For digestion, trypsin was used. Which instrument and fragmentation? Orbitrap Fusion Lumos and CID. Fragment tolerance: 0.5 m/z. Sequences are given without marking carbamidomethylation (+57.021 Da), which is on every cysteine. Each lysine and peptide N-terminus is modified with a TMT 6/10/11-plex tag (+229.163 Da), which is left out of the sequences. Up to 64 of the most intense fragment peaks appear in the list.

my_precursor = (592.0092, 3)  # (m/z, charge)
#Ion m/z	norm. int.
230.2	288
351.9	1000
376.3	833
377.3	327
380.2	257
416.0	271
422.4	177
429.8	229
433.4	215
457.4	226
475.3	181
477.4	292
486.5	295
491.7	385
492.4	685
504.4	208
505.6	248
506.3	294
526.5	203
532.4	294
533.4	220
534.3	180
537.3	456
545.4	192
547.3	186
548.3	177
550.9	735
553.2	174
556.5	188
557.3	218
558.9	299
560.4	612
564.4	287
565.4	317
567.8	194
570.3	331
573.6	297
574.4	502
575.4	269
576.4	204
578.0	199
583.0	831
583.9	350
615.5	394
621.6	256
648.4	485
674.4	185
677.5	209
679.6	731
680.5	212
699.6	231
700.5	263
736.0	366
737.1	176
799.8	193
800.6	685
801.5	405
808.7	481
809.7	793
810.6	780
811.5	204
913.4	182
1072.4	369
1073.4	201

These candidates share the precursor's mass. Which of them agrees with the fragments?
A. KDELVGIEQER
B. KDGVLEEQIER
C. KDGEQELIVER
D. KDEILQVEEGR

Option B. Matches among the b and y ions: 8 for A, 13 for B, 7 for C and 5 for D.

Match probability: 99%
Labelled peaks: 351.9: b2^2; 380.2: b3^2; 429.8: b4^2; 477.4: b5-H2O^2; 486.5: b5^2; 537.3: y9^2; 545.4: y4; 550.9: b6^2; 615.5: b7^2; 674.4: y5; 679.6: b8^2; 736.0: b9^2; 800.6: b10^2; 1072.4: y9; 1073.4: y9 M+1